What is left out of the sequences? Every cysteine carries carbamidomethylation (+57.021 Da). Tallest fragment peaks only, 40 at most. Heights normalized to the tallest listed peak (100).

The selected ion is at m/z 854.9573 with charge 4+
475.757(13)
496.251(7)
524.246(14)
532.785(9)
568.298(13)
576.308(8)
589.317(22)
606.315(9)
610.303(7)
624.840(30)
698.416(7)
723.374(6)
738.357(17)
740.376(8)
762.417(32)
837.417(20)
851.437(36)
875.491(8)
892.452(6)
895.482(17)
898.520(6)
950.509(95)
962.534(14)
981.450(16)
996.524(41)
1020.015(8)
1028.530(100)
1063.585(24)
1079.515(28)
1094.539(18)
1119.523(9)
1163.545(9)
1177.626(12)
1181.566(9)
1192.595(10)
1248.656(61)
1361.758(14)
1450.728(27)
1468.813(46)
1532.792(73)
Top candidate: IPEHVFQVINALPTSTHPMTQLSIGVM(ox)ALQK [0.90]
Mods: oxidation on M27
Molecular formula: C153H250N40O44S2
Intensity explained: 76%
Order taken from the database: I1-V5, P13-H17, P18-L22, G25-V26, M27-K31
Explained peaks: y19^2+ 1028.53, b8 950.51, y14 1532.79, b11 1248.66, y14-CH4SO 1468.81, y19-CH4SO^2+ 996.52, b7 851.44, y7 762.42, b11^2+ 624.84, b9 1063.59, b10^2+ 589.32, internal PEHVFQ 738.36, y9 962.53, b12 1361.76, internal PTSTH 524.25, b8^2+ 475.76, b10 1177.63, y5 606.32, b5 576.31, y8 875.49, y19-NH3^2+ 1020.02, y7-CH4SO 698.42, b6 723.37

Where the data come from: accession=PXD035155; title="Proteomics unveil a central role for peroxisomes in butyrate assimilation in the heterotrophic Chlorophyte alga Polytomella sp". The origin of the sample is Polytomella sp. SAG 198.80. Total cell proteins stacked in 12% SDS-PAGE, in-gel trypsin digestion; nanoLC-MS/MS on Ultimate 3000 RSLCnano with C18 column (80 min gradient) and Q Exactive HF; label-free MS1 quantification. Experimental condition: strain: SAG 198.80; material: cells; medium: HAP medium with acetate (1 gC/L); time: exponential growth phase. Digested with trypsin. Acquired on Q Exactive HF.